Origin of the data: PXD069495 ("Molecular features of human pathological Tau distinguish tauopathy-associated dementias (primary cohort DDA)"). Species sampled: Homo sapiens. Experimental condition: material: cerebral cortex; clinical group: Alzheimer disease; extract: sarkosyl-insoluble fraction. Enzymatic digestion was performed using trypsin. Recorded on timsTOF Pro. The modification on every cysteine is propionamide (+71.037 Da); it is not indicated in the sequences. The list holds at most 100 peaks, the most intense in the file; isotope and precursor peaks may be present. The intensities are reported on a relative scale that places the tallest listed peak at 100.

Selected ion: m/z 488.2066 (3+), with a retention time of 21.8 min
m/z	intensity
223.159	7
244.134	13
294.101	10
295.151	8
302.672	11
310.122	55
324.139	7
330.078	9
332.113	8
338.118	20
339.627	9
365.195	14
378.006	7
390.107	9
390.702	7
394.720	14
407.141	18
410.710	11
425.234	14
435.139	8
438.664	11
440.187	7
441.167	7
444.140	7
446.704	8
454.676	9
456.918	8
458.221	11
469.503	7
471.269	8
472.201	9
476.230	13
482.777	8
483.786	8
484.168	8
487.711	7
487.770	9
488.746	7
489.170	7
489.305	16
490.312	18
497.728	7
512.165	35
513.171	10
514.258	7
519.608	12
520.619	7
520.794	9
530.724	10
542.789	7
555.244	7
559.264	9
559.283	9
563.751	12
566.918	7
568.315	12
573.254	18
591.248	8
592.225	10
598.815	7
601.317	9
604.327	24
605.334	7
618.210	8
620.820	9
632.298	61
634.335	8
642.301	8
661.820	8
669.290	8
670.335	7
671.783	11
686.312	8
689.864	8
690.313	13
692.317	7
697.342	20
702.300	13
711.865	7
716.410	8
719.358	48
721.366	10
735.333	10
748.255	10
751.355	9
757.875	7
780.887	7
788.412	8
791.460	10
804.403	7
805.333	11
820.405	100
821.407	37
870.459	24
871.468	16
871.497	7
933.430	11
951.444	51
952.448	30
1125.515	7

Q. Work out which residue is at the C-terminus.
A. That is lysine (K).

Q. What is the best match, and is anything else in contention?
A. CYCMTDDKVDK
P(correct): 99%

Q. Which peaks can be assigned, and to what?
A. 604.33 is y5, 302.67 is y5++, 719.36 is y6, 820.41 is y7, 410.71 is y7++, 951.44 is y8, 476.23 is y8++, 1125.52 is y9, 338.12 is b2, 512.17 is b3, 244.13 is y2-H2O, 933.43 is y8-H2O, 592.23 is b9-H2O++, 310.12 is a2, 484.17 is a3, 407.14 is CMT internal, 513.17 is b3 isotope, 605.33 is y5 isotope, 821.41 is y7 isotope, 952.45 is y8 isotope

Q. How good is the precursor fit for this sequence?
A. Calculated m/z: 488.2052; error: +2.8 ppm.